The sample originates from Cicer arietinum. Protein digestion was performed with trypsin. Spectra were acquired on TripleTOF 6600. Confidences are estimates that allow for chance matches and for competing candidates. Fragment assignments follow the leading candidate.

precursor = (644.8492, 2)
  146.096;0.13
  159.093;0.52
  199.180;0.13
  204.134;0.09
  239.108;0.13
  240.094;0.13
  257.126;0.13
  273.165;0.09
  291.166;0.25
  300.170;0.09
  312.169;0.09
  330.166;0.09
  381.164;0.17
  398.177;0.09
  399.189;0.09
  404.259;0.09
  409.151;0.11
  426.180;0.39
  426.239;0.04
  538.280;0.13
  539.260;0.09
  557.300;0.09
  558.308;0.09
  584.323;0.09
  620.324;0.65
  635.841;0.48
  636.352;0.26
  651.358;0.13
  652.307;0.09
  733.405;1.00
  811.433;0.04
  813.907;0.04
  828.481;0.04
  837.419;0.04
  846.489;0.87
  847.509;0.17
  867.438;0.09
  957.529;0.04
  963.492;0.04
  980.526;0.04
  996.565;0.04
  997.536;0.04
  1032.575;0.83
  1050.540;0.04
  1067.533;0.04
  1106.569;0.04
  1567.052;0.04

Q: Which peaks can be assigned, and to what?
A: 204.134 is y2 | 291.166 is y3 | 620.324 is y6 | 733.405 is y7 | 846.489 is y8 | 1032.575 is y9 | 257.126 is b2 | 828.481 is y8-H2O | 240.094 is b2-NH3 | 426.180 is b3-NH3 | 538.280 is b4-H2O | 539.260 is b4-NH3 | 651.358 is b5-H2O | 867.438 is b7-H2O | 980.526 is b8-H2O | 1067.533 is b9-H2O | 635.841 is parent-H2O²⁺ | 300.170 is int(WL) | 330.166 is int(LSE) | 159.093 is immonium W

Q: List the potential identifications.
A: QQWLLSELSGK (confidence 0.99)

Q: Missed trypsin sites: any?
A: No, none.

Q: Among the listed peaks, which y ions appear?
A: y2, y3, y6, y7, y8 and y9.

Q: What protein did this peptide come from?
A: phosphoenolpyruvate carboxylase (LOC101514127, A0A1S2Z6T0), residues 483 to 493.